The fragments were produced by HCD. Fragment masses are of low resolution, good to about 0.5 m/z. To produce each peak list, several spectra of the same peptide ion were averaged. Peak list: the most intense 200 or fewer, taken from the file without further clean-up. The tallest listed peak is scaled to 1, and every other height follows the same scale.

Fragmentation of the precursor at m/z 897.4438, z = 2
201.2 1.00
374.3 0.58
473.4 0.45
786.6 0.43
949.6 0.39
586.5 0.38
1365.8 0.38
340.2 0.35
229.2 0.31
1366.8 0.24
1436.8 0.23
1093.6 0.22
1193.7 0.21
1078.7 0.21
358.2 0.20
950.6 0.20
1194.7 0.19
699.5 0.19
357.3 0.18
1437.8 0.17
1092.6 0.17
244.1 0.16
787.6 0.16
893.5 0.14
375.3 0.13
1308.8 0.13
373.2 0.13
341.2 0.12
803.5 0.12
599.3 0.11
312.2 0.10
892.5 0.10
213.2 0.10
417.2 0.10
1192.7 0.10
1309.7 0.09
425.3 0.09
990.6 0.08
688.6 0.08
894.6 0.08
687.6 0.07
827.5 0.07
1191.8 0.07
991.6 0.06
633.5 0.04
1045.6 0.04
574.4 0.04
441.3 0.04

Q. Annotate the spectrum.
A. 201.2 is a2 | 229.2 is b2 | 340.2 is b3-H2O | 357.3 is y3-NH3 | 358.2 is b3 | 374.3 is y3 | 375.3 is y3 M+1 | 473.4 is y4 | 586.5 is y5 | 699.5 is y6 | 786.6 is y7 | 787.6 is y7 M+1 | 827.5 is b8-H2O | 949.6 is y8 | 950.6 is y8 M+1 | 1078.7 is y9 | 1193.7 is y10 | 1194.7 is y10 M+1 | 1308.8 is y11 | 1309.7 is y11 M+1 | 1365.8 is y12 | 1366.8 is y12 M+1 | 1436.8 is y13 | 1437.8 is y13 M+1

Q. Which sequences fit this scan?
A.
- EVEAGDDEYSLLVNLK (99%)

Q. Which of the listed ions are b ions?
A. b2 and b3.